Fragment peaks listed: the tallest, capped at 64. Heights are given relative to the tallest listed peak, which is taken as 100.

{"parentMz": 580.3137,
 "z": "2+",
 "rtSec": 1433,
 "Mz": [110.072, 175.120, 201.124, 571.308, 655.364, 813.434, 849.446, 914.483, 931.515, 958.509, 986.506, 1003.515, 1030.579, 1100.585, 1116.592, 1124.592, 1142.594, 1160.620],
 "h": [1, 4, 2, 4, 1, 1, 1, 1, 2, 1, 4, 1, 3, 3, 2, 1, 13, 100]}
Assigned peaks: 175.120 [y1], 201.124 [a2], 571.308 [parent-H2O^2+], 655.364 [y6-NH3], 813.434 [y8-NH3], 914.483 [y9-NH3], 931.515 [y9], 1030.579 [y10]
Peptide call: EVTGTGLGRNR (90%)
Modifications: none | Error: +2.0 ppm | Intensity explained: 13% | Bonds covered: 3 of 10 | Protein: Protein ELYS (AHCTF1, Q8WYP5) | Taxon: Homo sapiens | Observed mass: 1158.613 Da | Order taken from the database: T3-N10

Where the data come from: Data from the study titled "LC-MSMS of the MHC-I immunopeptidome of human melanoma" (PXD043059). Biological source: Homo sapiens. Recorded for this sample: extract: MHC class I immunoprecipitated peptides. Digestion protocol: none (no protease). The data come from orbitrap.